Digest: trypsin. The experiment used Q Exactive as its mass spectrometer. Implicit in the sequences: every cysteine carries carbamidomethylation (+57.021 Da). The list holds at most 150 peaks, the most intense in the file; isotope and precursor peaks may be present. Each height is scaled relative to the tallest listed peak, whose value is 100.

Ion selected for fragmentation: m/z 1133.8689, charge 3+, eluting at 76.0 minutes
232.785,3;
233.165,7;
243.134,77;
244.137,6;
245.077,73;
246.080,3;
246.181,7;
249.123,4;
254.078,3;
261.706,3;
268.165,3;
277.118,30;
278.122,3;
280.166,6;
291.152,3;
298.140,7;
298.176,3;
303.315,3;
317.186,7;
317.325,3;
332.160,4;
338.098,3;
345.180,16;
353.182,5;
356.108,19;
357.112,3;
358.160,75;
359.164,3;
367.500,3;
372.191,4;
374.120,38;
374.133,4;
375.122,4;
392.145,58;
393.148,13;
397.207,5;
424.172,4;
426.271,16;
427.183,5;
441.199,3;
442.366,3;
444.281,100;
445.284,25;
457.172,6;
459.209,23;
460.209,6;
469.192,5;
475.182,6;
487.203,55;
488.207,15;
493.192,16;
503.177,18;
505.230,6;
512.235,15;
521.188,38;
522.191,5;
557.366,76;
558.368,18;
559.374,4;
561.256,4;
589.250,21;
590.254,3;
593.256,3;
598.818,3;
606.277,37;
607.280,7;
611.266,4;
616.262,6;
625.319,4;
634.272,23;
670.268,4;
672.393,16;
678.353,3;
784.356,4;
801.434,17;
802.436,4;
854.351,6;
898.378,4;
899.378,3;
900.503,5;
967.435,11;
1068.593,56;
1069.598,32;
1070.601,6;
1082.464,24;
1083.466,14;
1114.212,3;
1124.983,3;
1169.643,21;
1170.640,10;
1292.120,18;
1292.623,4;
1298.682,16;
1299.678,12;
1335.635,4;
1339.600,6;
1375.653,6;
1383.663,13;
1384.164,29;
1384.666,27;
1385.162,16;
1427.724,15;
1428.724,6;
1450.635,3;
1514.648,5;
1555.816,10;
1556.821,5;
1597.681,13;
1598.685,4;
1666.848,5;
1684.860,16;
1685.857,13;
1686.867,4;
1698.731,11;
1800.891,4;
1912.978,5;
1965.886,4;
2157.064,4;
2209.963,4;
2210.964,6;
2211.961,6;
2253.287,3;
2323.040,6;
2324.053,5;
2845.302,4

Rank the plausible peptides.
IEDEFPSPAEENELDEKEETPAVEDLPTVK
Reliability: very strong

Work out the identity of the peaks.
* 444.281 = y_4+
* 243.134 = b_2+
* 557.366 = y_5+
* 358.160 = b_3+
* 245.077 = internal-ED
* 392.145 = internal-DEF
* 1068.593 = y_10+
* 487.203 = b_4+
* 374.120 = internal-EDE
* 521.188 = internal-EDEF
* 606.277 = a_5+
* 1069.598 = y_10+ iso1
* 277.118 = internal-EF
* 1384.164 = y_25++ iso1
* 1384.666 = y_25++ iso2
* 445.284 = y_4+ iso1
* 634.272 = b_5+
* 459.209 = a_4+
* 1169.643 = y_11+
* 356.108 = internal-EDE-H2O
* 558.368 = y_5+ iso1
* 801.434 = y_7+
* 426.271 = y_4-H2O+
* 672.393 = y_6+
* 1385.162 = y_25++ iso3
* 1684.860 = y_15+
* 1298.682 = y_12+
* 512.235 = internal-PAVED
* 488.207 = b_4+ iso1
* 1427.724 = y_13+
* 393.148 = internal-DEF iso1
* 1383.663 = y_25++
* 1685.857 = y_15+ iso1
* 1299.678 = y_12+ iso1
* 1170.640 = y_11+ iso1
* 1555.816 = y_14+
* 246.181 = y_2+
* 298.140 = internal-PAE
* 607.280 = a_5+ iso1
* 460.209 = a_4+ iso1
* 1428.724 = y_13+ iso1
* 616.262 = b_5-H2O+
* 280.166 = internal-PTV-H2O
* 244.137 = b_2+ iso1
* 1070.601 = y_10+ iso2
* 1912.978 = y_17+
* 522.191 = internal-EDEF iso1
* 427.183 = internal-PAEE
* 397.207 = internal-PAVE
* 1556.821 = y_14+ iso1
* 353.182 = internal-PSPA
* 1666.848 = y_15-H2O+
* 900.503 = y_8+
* 469.192 = b_4-H2O+
* 1686.867 = y_15+ iso2
* 374.133 = internal-DEF-H2O
* 802.436 = y_7+ iso1
* 670.268 = internal-PAEENE
* 375.122 = internal-EDE iso1
* 611.266 = internal-PSPAEE
* 559.374 = y_5+ iso2
* 332.160 = internal-FPS
* 249.123 = internal-EF-CO
* 625.319 = internal-PAVEDL
* 278.122 = internal-EF iso1
* 268.165 = internal-PAV
* 357.112 = internal-EDE-H2O iso1
* 246.080 = internal-ED iso1
* 359.164 = b_3+ iso1
* 298.176 = internal-PTV

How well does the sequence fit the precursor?
The theoretical value, m/z 1133.8665, yields a relative error of +2.1 ppm.

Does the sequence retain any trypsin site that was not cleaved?
The peptide has 1, after K17.